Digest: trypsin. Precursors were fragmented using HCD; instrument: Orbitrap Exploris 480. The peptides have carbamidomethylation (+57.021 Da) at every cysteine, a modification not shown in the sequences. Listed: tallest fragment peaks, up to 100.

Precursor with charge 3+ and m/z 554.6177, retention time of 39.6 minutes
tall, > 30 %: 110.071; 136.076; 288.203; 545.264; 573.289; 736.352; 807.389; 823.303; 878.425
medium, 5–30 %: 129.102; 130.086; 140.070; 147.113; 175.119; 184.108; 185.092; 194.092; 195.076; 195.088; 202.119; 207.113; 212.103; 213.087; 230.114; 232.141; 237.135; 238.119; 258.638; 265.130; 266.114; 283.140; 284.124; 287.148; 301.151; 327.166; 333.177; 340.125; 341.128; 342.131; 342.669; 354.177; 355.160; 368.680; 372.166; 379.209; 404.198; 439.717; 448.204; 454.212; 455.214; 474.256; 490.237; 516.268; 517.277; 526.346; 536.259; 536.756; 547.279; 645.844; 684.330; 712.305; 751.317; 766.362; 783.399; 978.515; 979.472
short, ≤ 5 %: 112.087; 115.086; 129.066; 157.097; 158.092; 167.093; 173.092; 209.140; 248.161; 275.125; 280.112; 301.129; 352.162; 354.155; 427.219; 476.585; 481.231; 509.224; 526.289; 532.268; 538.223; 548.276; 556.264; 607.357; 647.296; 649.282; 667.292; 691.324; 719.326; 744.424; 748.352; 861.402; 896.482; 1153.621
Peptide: AYHHGTVLVHVDGEK (very high, 99%)
Monoisotopic mass: 1660.8322 Da; Matched intensity: 19%; Bonds covered: 10 of 14; Precursor neutral mass: 1660.831 Da; Order not fixed by the main ion series: A1-Y2, G5-T6, H10-V11, G13-E14
Peak assignments: 147.11 [y1], 333.18 [y3], 167.09 [y3 2+], 448.20 [y4], 684.33 [y6], 342.67 [y6 2+], 783.40 [y7], 896.48 [y8], 1153.62 [y11], 645.84 [y12 2+], 476.59 [y13 3+], 372.17 [b3], 509.22 [b4], 667.29 [b6], 766.36 [b7], 978.52 [b9], 129.10 [y1-H2O], 130.09 [y1-NH3], 354.16 [b3-H2O], 649.28 [b6-H2O], 748.35 [b7-H2O], 207.11 [a2], 481.23 [a4], 110.07 [imm(H)], 136.08 [imm(Y)]